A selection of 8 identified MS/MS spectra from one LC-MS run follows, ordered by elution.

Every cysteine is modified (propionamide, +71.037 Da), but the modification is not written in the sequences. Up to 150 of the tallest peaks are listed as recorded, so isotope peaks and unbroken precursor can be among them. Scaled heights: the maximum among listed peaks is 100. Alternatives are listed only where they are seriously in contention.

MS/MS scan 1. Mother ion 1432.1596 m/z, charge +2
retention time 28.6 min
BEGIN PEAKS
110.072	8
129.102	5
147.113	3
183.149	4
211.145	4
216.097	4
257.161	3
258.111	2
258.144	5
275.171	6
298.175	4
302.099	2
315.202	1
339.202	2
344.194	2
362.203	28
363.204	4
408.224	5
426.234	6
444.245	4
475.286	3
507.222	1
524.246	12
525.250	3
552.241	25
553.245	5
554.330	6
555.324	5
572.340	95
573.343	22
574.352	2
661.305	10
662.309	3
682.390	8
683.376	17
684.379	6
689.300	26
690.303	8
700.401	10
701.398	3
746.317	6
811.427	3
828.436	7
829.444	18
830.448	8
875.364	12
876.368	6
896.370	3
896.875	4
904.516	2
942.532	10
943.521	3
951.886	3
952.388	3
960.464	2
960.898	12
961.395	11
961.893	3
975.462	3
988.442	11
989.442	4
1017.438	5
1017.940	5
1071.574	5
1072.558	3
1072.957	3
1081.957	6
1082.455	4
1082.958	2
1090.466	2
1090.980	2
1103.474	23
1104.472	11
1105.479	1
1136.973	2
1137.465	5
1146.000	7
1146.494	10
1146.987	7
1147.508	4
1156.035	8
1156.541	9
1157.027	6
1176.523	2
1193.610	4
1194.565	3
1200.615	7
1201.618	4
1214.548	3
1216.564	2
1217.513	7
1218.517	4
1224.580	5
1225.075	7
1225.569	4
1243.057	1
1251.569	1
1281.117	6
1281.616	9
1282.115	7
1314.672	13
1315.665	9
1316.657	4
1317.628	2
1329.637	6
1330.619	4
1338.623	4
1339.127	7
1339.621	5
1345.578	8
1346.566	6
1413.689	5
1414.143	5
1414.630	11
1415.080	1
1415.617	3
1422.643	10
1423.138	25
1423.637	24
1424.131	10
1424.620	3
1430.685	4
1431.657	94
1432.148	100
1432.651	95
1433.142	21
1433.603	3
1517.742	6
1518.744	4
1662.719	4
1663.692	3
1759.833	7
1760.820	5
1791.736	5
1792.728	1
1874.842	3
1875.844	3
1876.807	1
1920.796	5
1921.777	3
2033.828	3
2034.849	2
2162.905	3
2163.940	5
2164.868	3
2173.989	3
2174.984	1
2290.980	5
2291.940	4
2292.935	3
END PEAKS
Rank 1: ADDLHHGEIDNQSTEEEIEQPLSQK selected as M+1
Estimated confidence: 99%
Order taken from the database: A1-D2, S13-T14
Ion assignments: 110.072: imm(H), 129.102: y1-H2O, 147.113: y1, 183.149: int. PL-CO, 211.145: int. PL, 216.097: int. QS, 257.161: y2-H2O, 258.111: int. EQ, 258.144: y2-NH3, 275.171: y2, 298.175: int. PLS, 302.099: b3, 339.202: int. QPL, 344.194: y3-H2O, 362.203: y3, 363.204: y3 M+1, 426.234: int. QPLS, 475.286: y4, 524.246: a5, 525.250: a5 M+1, 552.241: b5, 553.245: b5 M+1, 554.330: y5-H2O, 555.324: y5-NH3, 572.340: y5, 573.343: y5 M+1, 574.352: y5 M+2, 661.305: a6, 662.309: a6 M+1, 682.390: y6-H2O, 683.376: y6-NH3, 684.379: y6-NH3 M+1, 689.300: b6, 690.303: b6 M+1, 700.401: y6, 701.398: y6 M+1, 746.317: b7, 811.427: y7-H2O, 829.444: y7, 830.448: y7 M+1, 875.364: b8, 876.368: b8 M+1, 896.370: b16²⁺, 896.875: b16²⁺ M+1, 942.532: y8, 951.886: b17-H2O²⁺, 952.388: b17-H2O²⁺ M+1, 960.898: b17²⁺, 961.395: b17²⁺ M+1, 961.893: b17²⁺ M+2, 988.442: b9, 989.442: b9 M+1, 1017.438: b18²⁺, 1017.940: b18²⁺ M+1, 1071.574: y9, 1072.957: b19-H2O²⁺, 1081.957: b19²⁺, 1082.455: b19²⁺ M+1, 1082.958: b19²⁺ M+2, 1103.474: b10, 1104.472: b10 M+1, 1105.479: b10 M+2, 1136.973: b20-H2O²⁺, 1137.465: b20-NH3²⁺, 1146.000: b20²⁺, 1146.494: b20²⁺ M+1, 1146.987: b20²⁺ M+2, 1156.035: y20²⁺, 1156.541: y20²⁺ M+1, 1200.615: y10, 1201.618: y10 M+1, 1217.513: b11, 1218.517: b11 M+1, 1224.580: y21²⁺, 1225.075: y21²⁺ M+1, 1225.569: y21²⁺ M+2, 1281.117: y22²⁺, 1281.616: y22²⁺ M+1, 1282.115: y22²⁺ M+2, 1329.637: y11, 1338.623: y23²⁺, 1339.127: y23²⁺ M+1, 1339.621: y23²⁺ M+2, 1345.578: b12, 1413.689: y12-NH3, 1422.643: parent-H2O²⁺, 1423.138: parent-NH3²⁺, 1423.637: parent-NH3²⁺ M+1, 1424.131: parent-NH3²⁺ M+2, 1424.620: parent-NH3²⁺ M+3, 1431.657: parent²⁺, 1432.148: parent²⁺ M+1, 1432.651: parent²⁺ M+2, 1433.142: parent²⁺ M+3, 1517.742: y13, 1518.744: y13 M+1, 1662.719: b15, 1759.833: y15, 1791.736: b16, 1792.728: b16 M+1, 1874.842: y16, 1875.844: y16 M+1, 1920.796: b17, 2033.828: b18, 2034.849: b18 M+1, 2162.905: b19, 2173.989: y19, 2174.984: y19 M+1, 2290.980: b20

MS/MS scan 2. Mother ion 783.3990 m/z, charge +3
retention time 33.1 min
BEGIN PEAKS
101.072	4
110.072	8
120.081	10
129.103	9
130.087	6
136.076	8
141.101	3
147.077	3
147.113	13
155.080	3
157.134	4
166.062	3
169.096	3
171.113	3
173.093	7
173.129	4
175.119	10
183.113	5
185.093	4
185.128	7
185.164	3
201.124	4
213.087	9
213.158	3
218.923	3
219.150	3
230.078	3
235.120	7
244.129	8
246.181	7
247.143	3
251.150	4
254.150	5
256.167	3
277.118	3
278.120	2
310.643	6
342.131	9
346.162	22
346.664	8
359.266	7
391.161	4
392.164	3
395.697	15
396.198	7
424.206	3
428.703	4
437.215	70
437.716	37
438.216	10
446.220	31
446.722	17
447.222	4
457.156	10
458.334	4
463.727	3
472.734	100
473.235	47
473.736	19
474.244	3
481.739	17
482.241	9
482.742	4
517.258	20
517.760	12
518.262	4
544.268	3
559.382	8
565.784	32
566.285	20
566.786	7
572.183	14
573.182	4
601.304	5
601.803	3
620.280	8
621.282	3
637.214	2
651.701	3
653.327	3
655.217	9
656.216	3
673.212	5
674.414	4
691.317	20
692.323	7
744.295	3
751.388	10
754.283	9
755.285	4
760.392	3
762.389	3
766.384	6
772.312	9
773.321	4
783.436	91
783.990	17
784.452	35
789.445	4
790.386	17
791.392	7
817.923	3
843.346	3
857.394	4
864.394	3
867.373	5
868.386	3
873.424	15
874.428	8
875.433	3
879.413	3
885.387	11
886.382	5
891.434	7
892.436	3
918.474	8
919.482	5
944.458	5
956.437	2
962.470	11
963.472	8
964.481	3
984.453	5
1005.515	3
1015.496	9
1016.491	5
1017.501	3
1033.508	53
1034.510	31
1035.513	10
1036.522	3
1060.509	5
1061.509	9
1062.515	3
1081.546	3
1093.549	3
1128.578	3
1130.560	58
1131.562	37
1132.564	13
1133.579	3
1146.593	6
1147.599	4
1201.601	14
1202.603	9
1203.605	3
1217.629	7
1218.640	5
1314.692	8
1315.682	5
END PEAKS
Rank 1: HPEQQAVTAALAPDEDDTVLVK selected as M+1
Estimated confidence: 99%
Order taken from the database: H1-P2, E3-Q5, E15-D16
Ion assignments: 101.072: imm(Q), 110.072: imm(H), 129.103: y1-H2O, 130.087: y1-NH3, 141.101: int. AP-CO, 147.113: y1, 155.080: int. TA-H2O, 157.134: int. AL-CO, 169.096: int. AP, 171.113: int. AV, 173.093: int. TA, 173.129: int. VT-CO, 183.113: int. VT-H2O, 185.093: int. PD-CO, 185.128: int. AL, 185.164: int. VL-CO, 201.124: int. VT, 213.087: int. PD, 213.158: int. VL, 235.120: b2, 244.129: int. TAA, 246.181: y2, 256.167: int. AAL, 310.643: b5²⁺, 342.131: int. PDE, 346.162: b6²⁺, 346.664: b6²⁺ M+1, 359.266: y3, 395.697: b7²⁺, 396.198: b7²⁺ M+1, 437.215: b8-H2O²⁺, 437.716: b8-H2O²⁺ M+1, 438.216: b8-H2O²⁺ M+2, 446.220: b8²⁺, 446.722: b8²⁺ M+1, 447.222: b8²⁺ M+2, 457.156: int. PDED, 458.334: y4, 472.734: b9-H2O²⁺, 473.235: b9-H2O²⁺ M+1, 473.736: b9-H2O²⁺ M+2, 481.739: b9²⁺, 482.241: b9²⁺ M+1, 482.742: b9²⁺ M+2, 517.258: b10²⁺, 517.760: b10²⁺ M+1, 518.262: b10²⁺ M+2, 559.382: y5, 565.784: y10²⁺, 566.285: y10²⁺ M+1, 566.786: y10²⁺ M+2, 572.183: int. PDEDD, 573.182: int. PDEDD M+1, 601.304: y11²⁺, 601.803: y11²⁺ M+1, 620.280: b5, 621.282: b5 M+1, 653.327: int. PEQQAV, 674.414: y6, 691.317: b6, 692.323: b6 M+1, 762.389: a7, 790.386: b7, 791.392: b7 M+1, 873.424: b8-H2O, 874.428: b8-H2O M+1, 875.433: b8-H2O M+2, 891.434: b8, 892.436: b8 M+1, 918.474: y8, 919.482: y8 M+1, 944.458: b9-H2O, 962.470: b9, 963.472: b9 M+1, 964.481: b9 M+2, 1005.515: a10, 1015.496: b10-H2O, 1016.491: b10-H2O M+1, 1017.501: b10-H2O M+2, 1033.508: b10, 1034.510: b10 M+1, 1035.513: b10 M+2, 1036.522: b10 M+3, 1128.578: b11-H2O, 1130.560: y10, 1131.562: y10 M+1, 1132.564: y10 M+2, 1146.593: b11, 1147.599: b11 M+1, 1201.601: y11, 1202.603: y11 M+1, 1203.605: y11 M+2, 1217.629: b12, 1218.640: b12 M+1, 1314.692: b13

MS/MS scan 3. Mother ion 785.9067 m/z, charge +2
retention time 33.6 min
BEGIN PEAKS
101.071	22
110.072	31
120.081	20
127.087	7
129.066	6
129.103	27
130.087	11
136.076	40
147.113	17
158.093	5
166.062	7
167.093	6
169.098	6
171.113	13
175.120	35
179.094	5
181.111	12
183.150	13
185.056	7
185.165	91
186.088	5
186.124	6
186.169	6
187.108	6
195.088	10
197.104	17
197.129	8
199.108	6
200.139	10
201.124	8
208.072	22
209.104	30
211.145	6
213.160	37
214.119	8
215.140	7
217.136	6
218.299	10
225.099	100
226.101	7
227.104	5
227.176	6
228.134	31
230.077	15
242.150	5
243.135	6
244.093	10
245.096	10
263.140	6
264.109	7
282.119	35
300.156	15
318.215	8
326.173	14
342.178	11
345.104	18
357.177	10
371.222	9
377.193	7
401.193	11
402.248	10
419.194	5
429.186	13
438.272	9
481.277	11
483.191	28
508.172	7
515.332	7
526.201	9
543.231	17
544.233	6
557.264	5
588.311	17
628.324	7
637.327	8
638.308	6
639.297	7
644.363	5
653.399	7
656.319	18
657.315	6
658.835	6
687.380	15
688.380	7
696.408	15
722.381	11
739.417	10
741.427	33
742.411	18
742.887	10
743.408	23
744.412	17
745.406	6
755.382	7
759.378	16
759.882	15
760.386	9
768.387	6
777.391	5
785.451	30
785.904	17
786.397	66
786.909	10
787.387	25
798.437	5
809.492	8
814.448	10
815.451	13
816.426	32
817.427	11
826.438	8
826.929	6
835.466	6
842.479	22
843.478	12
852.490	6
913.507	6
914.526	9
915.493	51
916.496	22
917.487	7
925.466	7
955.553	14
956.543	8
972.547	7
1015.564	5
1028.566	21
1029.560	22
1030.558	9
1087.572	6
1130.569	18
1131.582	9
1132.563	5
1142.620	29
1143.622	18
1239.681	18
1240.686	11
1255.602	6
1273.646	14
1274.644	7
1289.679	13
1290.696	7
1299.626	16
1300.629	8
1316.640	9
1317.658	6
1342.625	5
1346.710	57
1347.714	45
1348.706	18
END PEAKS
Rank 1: SHGFNIVEVGEQVR
Estimated confidence: 99%
Order taken from the database: S1-H2, G10-E11, Q12-V13
Ion assignments: 101.071: imm(Q), 110.072: imm(H), 120.081: imm(F), 158.093: y1-NH3, 175.120: y1, 197.104: a2, 225.099: b2, 226.101: b2 M+1, 264.109: b3-H2O, 282.119: b3, 357.177: int. EQV, 401.193: a4, 402.248: y3, 429.186: b4, 526.201: b5-NH3, 543.231: b5, 544.233: b5 M+1, 588.311: y5, 628.324: a6, 638.308: b6-H2O, 639.297: b6-NH3, 656.319: b6, 687.380: y6, 688.380: y6 M+1, 755.382: b7, 777.391: parent-NH3²⁺, 785.904: parent²⁺, 816.426: y7, 817.427: y7 M+1, 915.493: y8, 916.496: y8 M+1, 1028.566: y9, 1029.560: y9 M+1, 1030.558: y9 M+2, 1142.620: y10, 1143.622: y10 M+1, 1289.679: y11, 1346.710: y12, 1347.714: y12 M+1

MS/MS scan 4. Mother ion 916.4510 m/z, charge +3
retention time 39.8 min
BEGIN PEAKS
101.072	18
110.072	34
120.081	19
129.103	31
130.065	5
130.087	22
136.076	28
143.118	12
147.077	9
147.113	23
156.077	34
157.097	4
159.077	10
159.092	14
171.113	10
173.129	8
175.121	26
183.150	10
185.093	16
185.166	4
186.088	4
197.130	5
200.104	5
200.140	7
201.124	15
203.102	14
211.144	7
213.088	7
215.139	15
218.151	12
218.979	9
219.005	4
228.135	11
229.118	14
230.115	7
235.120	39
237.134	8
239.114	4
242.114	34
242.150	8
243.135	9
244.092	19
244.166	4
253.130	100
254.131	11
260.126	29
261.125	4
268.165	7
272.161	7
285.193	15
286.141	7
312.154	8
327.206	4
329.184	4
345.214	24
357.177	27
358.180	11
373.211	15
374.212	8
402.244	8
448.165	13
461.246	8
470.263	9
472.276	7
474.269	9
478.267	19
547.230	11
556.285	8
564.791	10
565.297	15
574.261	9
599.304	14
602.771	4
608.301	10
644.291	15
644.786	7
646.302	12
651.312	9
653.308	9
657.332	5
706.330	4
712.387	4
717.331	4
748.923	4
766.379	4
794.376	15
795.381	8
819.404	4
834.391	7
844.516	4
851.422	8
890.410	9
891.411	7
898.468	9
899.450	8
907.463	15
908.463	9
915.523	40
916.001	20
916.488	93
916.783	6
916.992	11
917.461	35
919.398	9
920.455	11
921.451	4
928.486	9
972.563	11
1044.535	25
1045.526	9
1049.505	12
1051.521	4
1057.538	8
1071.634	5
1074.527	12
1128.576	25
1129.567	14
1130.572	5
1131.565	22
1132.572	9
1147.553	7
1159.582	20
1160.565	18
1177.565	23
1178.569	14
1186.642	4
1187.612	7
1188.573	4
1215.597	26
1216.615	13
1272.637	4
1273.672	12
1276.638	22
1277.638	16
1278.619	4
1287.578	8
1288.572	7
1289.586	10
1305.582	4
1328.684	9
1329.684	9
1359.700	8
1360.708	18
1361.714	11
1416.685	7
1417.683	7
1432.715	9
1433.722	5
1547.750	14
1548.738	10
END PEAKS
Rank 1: M(+15.99)YHVVASDLDGTLLSPDHTLSPYAK selected as M+1
Estimated confidence: 98%
Order taken from the database: M1-H3, S7-D8, L9-D10, P16-L20, P22-Y23
Ion assignments: 110.072: imm(H), 129.103: y1-H2O, 130.087: y1-NH3, 136.076: imm(Y), 147.113: y1, 200.140: y2-H2O, 201.124: y2-NH3, 218.151: y2, 272.161: int. GTL, 286.141: int. LDG, 448.165: b3, 461.246: y4-NH3, 478.267: y4, 547.230: b4, 556.285: y10-NH3²⁺, 564.791: y10²⁺, 565.297: y5, 574.261: b10²⁺, 599.304: y11-H2O²⁺, 602.771: b11²⁺, 608.301: y11²⁺, 644.291: b12-H2O²⁺, 646.302: b5, 651.312: int. PDHTLS, 712.387: y13-H2O²⁺, 717.331: b6, 766.379: b14²⁺, 898.468: y8-H2O, 899.450: y8-NH3, 919.398: b8, 1128.576: y10, 1215.597: y11, 1287.578: b12-H2O, 1288.572: b12-H2O M+1, 1289.586: b12-H2O M+2, 1305.582: b12, 1328.684: y12, 1329.684: y12 M+1

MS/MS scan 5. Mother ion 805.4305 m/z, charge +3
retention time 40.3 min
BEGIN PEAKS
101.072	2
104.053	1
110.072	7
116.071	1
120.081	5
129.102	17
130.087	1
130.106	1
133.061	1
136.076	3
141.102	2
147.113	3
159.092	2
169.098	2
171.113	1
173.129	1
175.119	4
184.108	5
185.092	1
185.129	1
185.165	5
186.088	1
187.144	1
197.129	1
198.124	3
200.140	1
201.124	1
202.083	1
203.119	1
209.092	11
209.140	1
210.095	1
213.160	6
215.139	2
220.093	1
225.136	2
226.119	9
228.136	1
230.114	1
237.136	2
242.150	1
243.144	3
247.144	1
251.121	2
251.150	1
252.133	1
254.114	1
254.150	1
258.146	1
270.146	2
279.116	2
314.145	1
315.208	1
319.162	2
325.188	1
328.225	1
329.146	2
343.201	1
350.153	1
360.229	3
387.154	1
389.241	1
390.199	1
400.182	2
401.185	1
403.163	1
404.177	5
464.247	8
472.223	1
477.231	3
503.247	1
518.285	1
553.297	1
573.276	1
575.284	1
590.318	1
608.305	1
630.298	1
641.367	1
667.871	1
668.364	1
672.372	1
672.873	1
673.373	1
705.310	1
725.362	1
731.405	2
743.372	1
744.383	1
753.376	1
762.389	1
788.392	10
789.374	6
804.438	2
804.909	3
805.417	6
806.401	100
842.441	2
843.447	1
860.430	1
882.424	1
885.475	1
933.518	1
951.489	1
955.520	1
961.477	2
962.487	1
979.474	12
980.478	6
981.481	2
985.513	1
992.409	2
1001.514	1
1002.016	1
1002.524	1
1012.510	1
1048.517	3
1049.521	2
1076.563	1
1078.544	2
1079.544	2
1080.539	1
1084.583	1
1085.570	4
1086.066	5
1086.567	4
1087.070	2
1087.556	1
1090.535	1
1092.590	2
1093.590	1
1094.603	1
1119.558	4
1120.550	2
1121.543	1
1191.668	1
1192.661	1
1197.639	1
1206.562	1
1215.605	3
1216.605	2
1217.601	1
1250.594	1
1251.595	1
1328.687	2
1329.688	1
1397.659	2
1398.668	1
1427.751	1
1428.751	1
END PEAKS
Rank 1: NKPATMATGLVIHVPEYLSAGDK selected as M+2
Estimated confidence: 99%
Order taken from the database: N1-K2, P3-A4, T5-M6, A7-L10, G21-D22
Ion assignments: 104.053: imm(M), 110.072: imm(H), 129.102: y1-H2O, 130.087: y1-NH3, 130.106: y1-H2O M+1, 136.076: imm(Y), 147.113: y1, 225.136: b2-H2O, 226.119: b2-NH3, 230.114: y5-H2O²⁺, 243.144: b2, 252.133: int. PAT-H2O, 270.146: int. PAT, 319.162: y3, 390.199: y4, 401.185: int. PATM, 472.223: int. PATMA, 477.231: y5, 503.247: int. PEYL, 590.318: y6, 608.305: y11²⁺, 667.871: b13²⁺, 753.376: y7, 882.424: y8, 885.475: y17²⁺, 979.474: y9, 980.478: y9 M+1, 981.481: y9 M+2, 985.513: b10, 1001.514: y19²⁺, 1002.016: y19²⁺ M+1, 1002.524: y19²⁺ M+2, 1076.563: y21-H2O²⁺, 1078.544: y10, 1079.544: y10 M+1, 1080.539: y10 M+2, 1084.583: b11, 1085.570: y21²⁺, 1086.066: y21²⁺ M+1, 1086.567: y21²⁺ M+2, 1087.070: y21²⁺ M+3, 1215.605: y11, 1216.605: y11 M+1, 1217.601: y11 M+2, 1328.687: y12, 1329.688: y12 M+1, 1427.751: y13, 1428.751: y13 M+1

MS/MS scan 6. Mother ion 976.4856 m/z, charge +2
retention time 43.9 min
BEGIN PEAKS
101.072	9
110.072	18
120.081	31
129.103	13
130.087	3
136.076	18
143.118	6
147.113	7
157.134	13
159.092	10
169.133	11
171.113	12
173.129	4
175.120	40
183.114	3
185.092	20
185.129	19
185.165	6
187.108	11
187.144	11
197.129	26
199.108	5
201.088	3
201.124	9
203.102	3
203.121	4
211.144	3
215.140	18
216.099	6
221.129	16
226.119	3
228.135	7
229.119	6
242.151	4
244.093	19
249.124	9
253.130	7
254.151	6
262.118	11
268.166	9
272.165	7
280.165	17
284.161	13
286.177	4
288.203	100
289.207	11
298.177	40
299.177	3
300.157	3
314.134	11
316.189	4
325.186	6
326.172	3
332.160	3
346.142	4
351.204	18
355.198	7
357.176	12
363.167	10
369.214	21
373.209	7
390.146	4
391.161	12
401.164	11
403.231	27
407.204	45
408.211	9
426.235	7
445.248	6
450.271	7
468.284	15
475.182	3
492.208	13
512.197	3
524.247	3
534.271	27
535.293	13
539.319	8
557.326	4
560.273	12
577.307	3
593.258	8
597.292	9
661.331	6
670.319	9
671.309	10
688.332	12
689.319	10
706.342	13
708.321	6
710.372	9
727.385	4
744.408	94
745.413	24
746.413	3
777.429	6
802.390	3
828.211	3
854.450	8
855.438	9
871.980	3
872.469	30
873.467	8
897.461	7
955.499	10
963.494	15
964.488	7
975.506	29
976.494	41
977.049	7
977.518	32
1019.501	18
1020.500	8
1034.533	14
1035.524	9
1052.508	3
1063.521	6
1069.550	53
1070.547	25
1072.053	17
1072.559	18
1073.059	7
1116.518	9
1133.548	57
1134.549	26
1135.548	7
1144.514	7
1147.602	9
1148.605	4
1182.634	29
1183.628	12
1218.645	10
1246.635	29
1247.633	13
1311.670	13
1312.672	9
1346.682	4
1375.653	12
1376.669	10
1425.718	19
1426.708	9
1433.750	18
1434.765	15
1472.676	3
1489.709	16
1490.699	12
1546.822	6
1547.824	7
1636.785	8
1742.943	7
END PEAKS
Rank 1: LTTFNEINM(+15.99)QPIMDLR
Estimated confidence: 99%
Order taken from the database: L1-T2, N5-E6, P11-I12
Ion assignments: 101.072: imm(Q), 120.081: imm(F), 175.120: y1, 185.092: int. TT-H2O, 187.144: a2, 197.129: b2-H2O, 201.124: int. DL-CO, 203.102: int. TT, 211.144: int. PI, 215.140: b2, 216.099: int. NE-CO, 221.129: int. TF-CO, 226.119: int. QP, 228.135: int. IN, 229.119: int. DL, 244.093: int. NE, 249.124: int. TF, 262.118: int. FN, 288.203: y2, 289.207: y2 M+1, 298.177: b3-H2O, 299.177: b3-H2O M+1, 316.189: b3, 357.176: int. NEI, 363.167: int. TFN, 390.146: int. NM(+15.99)Q, 391.161: int. FNE, 403.231: y3, 445.248: b4-H2O, 492.208: int. TFNE, 534.271: y4, 560.273: b5-NH3, 689.319: b6-NH3, 706.342: b6, 727.385: y6-NH3, 744.408: y6, 745.413: y6 M+1, 746.413: y6 M+2, 854.450: y7-H2O, 855.438: y7-NH3, 872.469: y7, 873.467: y7 M+1, 955.499: y8-CH4SO, 1019.501: y8, 1020.500: y8 M+1, 1069.550: y9-CH4SO, 1070.547: y9-CH4SO M+1, 1116.518: y9-NH3, 1133.548: y9, 1134.549: y9 M+1, 1135.548: y9 M+2, 1182.634: y10-CH4SO, 1183.628: y10-CH4SO M+1, 1246.635: y10, 1247.633: y10 M+1, 1311.670: y11-CH4SO, 1312.672: y11-CH4SO M+1, 1425.718: y12-CH4SO, 1489.709: y12, 1636.785: y13

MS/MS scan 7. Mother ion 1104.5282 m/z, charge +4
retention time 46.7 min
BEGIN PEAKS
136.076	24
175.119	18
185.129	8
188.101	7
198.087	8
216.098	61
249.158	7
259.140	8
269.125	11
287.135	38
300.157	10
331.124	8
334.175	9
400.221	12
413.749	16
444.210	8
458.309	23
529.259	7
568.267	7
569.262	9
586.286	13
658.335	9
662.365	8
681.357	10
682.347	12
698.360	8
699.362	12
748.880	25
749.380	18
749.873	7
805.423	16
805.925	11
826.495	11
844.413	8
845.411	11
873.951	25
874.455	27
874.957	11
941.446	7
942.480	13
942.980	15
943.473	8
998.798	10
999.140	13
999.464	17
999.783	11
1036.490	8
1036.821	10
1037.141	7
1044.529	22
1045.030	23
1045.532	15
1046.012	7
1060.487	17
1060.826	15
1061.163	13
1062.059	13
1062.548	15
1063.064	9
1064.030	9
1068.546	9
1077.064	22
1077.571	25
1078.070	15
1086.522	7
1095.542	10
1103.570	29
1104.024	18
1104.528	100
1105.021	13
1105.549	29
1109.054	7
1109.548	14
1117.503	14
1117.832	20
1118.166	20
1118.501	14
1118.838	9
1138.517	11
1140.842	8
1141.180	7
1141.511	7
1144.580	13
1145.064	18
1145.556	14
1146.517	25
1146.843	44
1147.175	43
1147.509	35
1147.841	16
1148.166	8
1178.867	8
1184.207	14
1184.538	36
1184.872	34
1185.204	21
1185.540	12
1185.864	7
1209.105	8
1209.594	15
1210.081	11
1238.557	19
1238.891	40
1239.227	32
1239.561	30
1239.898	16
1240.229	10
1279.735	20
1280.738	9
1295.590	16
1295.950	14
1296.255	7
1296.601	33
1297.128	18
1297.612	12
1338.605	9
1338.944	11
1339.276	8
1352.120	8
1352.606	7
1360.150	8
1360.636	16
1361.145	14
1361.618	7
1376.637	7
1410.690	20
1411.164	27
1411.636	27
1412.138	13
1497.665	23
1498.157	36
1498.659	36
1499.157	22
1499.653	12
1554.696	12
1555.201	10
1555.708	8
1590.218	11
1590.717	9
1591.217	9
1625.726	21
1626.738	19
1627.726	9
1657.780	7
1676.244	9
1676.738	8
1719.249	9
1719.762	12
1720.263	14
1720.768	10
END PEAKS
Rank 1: NTALEGLYLSGDALCTQCEAEGFHHITYYQDRPDVLAR selected as M+3
Estimated confidence: 90%
Also possible: NTALEGLYLSGDALCTQ(+0.98)CEAEGFHHITYYQDRPDVLAR selected as M+2 [5%]
Deamidation and a 13C precursor both add about 1 Da.
Order taken from the database: N1-T2, G11-A13, Q17-C18, G22-F23, Y28-D31, R32-D34, V35-A37
Ion assignments, assuming the first: 136.076: imm(Y), 175.119: y1, 185.129: int. AL, 188.101: a2, 198.087: b2-H2O, 216.098: b2, 259.140: a3, 269.125: b3-H2O, 287.135: b3, 300.157: int. LEG, 331.124: int. SGDA, 334.175: int. GLY, 400.221: b4, 413.749: y7²⁺, 458.309: y4, 529.259: b5, 568.267: b6-H2O, 569.262: b6-NH3, 586.286: b6, 681.357: b7-H2O, 682.347: b7-NH3, 698.360: y11²⁺, 699.362: b7, 748.880: y12²⁺, 749.380: y12²⁺ M+1, 805.423: y13²⁺, 805.925: y13²⁺ M+1, 826.495: y7, 844.413: b8-H2O, 845.411: b8-NH3, 873.951: y14²⁺, 874.455: y14²⁺ M+1, 874.957: y14²⁺ M+2, 942.480: y15²⁺, 942.980: y15²⁺ M+1, 998.798: y24³⁺, 999.140: y24³⁺ M+1, 1036.490: y25³⁺, 1036.821: y25³⁺ M+1, 1044.529: y17²⁺, 1045.030: y17²⁺ M+1, 1045.532: y17²⁺ M+2, 1109.054: y18²⁺, 1109.548: y18²⁺ M+1, 1117.503: y28³⁺, 1117.832: y28³⁺ M+1, 1118.166: y28³⁺ M+2, 1118.501: y28³⁺ M+3, 1144.580: y19²⁺, 1146.517: y29³⁺, 1146.843: y29³⁺ M+1, 1147.175: y29³⁺ M+2, 1147.509: y29³⁺ M+3, 1184.207: y30³⁺, 1184.538: y30³⁺ M+1, 1184.872: y30³⁺ M+2, 1185.204: y30³⁺ M+3, 1209.105: y20²⁺, 1238.557: y31³⁺, 1238.891: y31³⁺ M+1, 1239.227: y31³⁺ M+2, 1239.561: y31³⁺ M+3, 1360.150: y22²⁺, 1410.690: y23²⁺, 1497.665: y24²⁺, 1498.157: y24²⁺ M+1, 1498.659: y24²⁺ M+2, 1499.157: y24²⁺ M+3

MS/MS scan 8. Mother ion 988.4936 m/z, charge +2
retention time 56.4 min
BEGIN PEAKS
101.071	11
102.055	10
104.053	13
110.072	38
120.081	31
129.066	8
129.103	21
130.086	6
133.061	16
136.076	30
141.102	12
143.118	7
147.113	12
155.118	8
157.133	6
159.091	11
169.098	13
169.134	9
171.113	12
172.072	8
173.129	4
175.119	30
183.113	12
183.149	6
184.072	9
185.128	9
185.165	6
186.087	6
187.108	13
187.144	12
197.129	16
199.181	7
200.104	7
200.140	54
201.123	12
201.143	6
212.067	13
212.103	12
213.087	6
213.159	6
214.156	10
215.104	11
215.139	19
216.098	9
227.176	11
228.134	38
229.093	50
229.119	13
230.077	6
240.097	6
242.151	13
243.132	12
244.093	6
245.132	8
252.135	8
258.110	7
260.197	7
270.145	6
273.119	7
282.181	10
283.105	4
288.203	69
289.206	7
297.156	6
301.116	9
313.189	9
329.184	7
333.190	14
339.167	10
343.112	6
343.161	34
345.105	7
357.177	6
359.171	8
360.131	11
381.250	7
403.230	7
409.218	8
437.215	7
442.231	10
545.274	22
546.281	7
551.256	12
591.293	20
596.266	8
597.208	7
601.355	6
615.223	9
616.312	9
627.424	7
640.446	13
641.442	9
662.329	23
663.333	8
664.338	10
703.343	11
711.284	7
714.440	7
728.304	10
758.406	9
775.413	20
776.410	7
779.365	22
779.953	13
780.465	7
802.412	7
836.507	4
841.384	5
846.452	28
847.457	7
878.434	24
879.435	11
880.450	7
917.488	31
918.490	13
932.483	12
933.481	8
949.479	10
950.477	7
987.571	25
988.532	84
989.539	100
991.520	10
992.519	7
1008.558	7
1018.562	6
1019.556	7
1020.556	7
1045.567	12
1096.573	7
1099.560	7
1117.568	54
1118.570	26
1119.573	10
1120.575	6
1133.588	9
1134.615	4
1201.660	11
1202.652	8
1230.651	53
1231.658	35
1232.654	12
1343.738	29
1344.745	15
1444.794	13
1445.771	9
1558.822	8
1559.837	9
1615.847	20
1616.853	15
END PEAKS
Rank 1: NNMGNTLLEAAALAGMDLR selected as M+1
Estimated confidence: 99%
Order taken from the database: E9-A10, G15-M16
Ion assignments: 102.055: imm(E), 104.053: imm(M), 175.119: y1, 212.067: b2-NH3, 229.093: b2, 242.151: int. LAG, 273.119: int. GNT, 288.203: y2, 289.206: y2 M+1, 313.189: int. ALAG, 329.184: int. NTL, 343.161: int. EAAA, 360.131: b3, 403.230: y3, 591.293: y5, 615.223: b6-NH3, 662.329: y6, 663.333: y6 M+1, 728.304: b7-NH3, 775.413: y7, 776.410: y7 M+1, 841.384: b8-NH3, 846.452: y8, 847.457: y8 M+1, 917.488: y9, 918.490: y9 M+1, 1099.560: y11-H2O, 1117.568: y11, 1118.570: y11 M+1, 1119.573: y11 M+2, 1120.575: y11 M+3, 1230.651: y12, 1231.658: y12 M+1, 1232.654: y12 M+2, 1343.738: y13, 1344.745: y13 M+1, 1444.794: y14, 1558.822: y15, 1559.837: y15 M+1, 1615.847: y16, 1616.853: y16 M+1

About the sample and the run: The peptides result from digestion with trypsin. The mass spectrometer was Q Exactive.